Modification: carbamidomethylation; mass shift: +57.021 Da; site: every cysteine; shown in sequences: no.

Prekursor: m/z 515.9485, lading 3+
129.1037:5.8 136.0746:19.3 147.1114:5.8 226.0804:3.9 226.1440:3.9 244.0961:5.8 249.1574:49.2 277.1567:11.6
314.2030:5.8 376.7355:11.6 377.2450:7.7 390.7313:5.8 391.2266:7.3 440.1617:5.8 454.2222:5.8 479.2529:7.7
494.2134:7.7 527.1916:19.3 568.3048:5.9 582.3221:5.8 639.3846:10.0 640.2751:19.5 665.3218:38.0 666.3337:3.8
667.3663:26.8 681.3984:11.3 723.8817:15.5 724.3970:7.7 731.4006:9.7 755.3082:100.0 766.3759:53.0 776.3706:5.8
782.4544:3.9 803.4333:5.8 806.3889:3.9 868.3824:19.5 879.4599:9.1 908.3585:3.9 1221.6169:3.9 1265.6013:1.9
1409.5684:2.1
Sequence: VPKENVLTGEGAGFK - secure, 99%
Formula: C69H112N18O22
Mass error: +2.5 ppm
Share of listed intensity explained: 34%
Cleavages seen: 8 of 14
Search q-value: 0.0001
Measured neutral mass: 1544.824 Da
Order not shown by the fragments: P2-K3, E4-N5, G9-E10, G11-F14
Peak assignments:
129.1037:5.8[?] 136.0746:19.3[?] 147.1114:5.8[y1+] 226.0804:3.9[?] 226.1440:3.9[?] 244.0961:5.8[?] 249.1574:49.2[?] 277.1567:11.6[y2-NH3+]
314.2030:5.8[int. VLT] 376.7355:11.6[?] 377.2450:7.7[?] 390.7313:5.8[b7++] 391.2266:7.3[?] 440.1617:5.8[?] 454.2222:5.8[?] 479.2529:7.7[y5+]
494.2134:7.7[?] 527.1916:19.3[?] 568.3048:5.9[b5+] 582.3221:5.8[?] 639.3846:10.0[?] 640.2751:19.5[?] 665.3218:38.0[y7+] 666.3337:3.8[?]
667.3663:26.8[b6+] 681.3984:11.3[?] 723.8817:15.5[y14++] 724.3970:7.7[?] 731.4006:9.7[?] 755.3082:100.0[?] 766.3759:53.0[y8+] 776.3706:5.8[?]
782.4544:3.9[?] 803.4333:5.8[?] 806.3889:3.9[?] 868.3824:19.5[?] 879.4599:9.1[y9+] 908.3585:3.9[?] 1221.6169:3.9[y12+] 1265.6013:1.9[?]
1409.5684:2.1[?]

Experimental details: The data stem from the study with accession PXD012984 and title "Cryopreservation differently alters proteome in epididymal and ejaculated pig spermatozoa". In terms of species, the sample is from Sus scrofa domesticus. The digest was prepared with trypsin. The instrument was TripleTOF 5600.